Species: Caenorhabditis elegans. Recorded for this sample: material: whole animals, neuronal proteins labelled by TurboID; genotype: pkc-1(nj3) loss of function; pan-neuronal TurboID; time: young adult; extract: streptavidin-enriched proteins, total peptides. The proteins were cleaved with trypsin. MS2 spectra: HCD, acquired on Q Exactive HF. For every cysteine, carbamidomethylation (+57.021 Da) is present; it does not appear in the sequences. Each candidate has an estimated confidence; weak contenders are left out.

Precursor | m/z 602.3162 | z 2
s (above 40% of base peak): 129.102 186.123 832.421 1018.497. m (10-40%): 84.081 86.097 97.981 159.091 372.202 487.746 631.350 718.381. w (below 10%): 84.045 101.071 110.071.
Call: GKWNSNAGTIR
Estimated probability: 0.90
Formula: C51H82N18O16; Calculated monoisotopic mass: 1202.6156 Da; Cleavages seen: 4 of 10; Measured neutral mass: 1202.618 Da; Residues the ladder does not order: G1-K2, N6-R11
Peak labels: 631.350 is y6; 718.381 is y7; 832.421 is y8; 1018.497 is y9; 186.123 is b2; 372.202 is b3; 84.081 is Imm-K-NH3; 86.097 is Imm-L/I; 159.091 is Imm-W